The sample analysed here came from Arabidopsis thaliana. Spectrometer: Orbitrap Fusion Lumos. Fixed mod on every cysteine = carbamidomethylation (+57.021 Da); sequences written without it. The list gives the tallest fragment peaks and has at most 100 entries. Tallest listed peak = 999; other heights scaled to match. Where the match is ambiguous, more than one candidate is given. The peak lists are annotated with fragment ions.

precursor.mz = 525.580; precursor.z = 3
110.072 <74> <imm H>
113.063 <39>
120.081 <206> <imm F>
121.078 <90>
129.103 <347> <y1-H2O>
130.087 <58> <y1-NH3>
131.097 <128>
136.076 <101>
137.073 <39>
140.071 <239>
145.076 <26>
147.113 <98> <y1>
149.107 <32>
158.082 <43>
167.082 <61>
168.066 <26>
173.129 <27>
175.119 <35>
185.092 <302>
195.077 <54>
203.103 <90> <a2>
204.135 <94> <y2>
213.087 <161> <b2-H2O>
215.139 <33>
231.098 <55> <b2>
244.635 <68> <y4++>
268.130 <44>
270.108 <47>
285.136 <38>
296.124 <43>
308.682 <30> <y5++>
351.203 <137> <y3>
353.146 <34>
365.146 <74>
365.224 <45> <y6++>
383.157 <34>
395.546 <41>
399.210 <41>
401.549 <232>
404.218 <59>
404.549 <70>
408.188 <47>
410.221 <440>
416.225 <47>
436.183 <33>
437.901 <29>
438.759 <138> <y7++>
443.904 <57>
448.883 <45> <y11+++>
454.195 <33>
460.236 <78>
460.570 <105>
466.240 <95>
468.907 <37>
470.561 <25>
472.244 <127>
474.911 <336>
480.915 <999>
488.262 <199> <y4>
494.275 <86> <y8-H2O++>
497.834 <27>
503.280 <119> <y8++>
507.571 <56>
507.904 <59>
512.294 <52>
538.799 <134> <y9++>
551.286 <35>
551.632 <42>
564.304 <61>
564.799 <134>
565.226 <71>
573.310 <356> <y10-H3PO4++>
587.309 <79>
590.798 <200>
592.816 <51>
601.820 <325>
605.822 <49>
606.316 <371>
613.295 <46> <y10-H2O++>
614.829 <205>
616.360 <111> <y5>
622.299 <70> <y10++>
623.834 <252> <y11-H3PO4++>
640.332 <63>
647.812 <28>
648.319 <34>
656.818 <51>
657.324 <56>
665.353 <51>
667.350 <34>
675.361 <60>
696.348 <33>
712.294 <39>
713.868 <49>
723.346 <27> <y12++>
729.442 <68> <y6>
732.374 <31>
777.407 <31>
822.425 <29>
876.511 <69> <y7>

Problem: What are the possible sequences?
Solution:
1) ETTS(+79.97)AEFLKHFGK (very strong)